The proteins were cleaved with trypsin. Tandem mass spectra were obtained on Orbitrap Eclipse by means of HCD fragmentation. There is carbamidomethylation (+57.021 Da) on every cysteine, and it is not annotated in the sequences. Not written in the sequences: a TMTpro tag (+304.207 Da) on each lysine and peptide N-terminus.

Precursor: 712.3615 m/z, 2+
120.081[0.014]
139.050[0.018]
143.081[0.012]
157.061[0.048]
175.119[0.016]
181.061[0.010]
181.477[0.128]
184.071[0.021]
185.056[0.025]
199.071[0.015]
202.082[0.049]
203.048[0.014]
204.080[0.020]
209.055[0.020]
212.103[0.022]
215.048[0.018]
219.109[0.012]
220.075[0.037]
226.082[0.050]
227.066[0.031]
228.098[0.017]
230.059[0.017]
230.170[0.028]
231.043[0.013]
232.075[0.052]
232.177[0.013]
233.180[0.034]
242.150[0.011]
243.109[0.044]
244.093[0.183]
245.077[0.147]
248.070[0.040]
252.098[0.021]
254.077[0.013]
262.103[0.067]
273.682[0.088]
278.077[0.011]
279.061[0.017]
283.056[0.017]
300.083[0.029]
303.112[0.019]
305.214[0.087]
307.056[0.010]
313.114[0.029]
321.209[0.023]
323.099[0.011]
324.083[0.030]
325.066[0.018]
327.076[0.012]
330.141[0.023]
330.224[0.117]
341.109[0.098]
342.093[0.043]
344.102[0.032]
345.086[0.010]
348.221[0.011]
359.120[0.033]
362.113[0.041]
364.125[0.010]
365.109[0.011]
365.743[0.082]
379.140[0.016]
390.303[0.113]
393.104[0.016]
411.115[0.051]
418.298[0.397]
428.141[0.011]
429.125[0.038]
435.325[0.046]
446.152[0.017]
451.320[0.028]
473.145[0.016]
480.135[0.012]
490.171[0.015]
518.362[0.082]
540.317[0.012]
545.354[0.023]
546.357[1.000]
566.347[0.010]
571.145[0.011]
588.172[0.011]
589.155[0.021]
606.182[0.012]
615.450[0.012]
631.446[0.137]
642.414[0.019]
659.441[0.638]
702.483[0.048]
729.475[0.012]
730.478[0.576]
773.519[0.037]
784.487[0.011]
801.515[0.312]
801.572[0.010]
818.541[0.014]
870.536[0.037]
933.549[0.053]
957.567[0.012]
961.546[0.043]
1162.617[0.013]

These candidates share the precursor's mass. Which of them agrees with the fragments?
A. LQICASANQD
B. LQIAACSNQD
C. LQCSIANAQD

Final answer: B, LQIAACSNQD. Tally of matched b and y ions: 5 for A, 8 for B and 4 for C.

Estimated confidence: 0.99
Assignments:
  143.08 int AA
  184.07 int SN-H2O
  202.08 int SN
  204.08 int AC-CO
  220.08 int CS-CO
  230.06 int CS-H2O
  232.08 int AC
  242.15 int QI
  243.11 int NQ
  244.09 y2-H2O
  245.08 y2-NH3
  248.07 int CS
  262.10 y2
  303.11 int AAC
  305.21 cleaved tag
  330.14 int SNQ
  344.10 int CSN-H2O
  359.12 y3-NH3
  362.11 int CSN
  390.30 a1
  418.30 b1
  446.15 y4-NH3
  490.17 int CSNQ
  518.36 a2
  546.36 b2
  606.18 y5-NH3
  631.45 a3
  642.41 b3-NH3
  659.44 b3
  702.48 a4
  730.48 b4
  773.52 a5
  784.49 b5-NH3
  801.52 b5
  933.55 a6
  961.55 b6
  1162.62 b8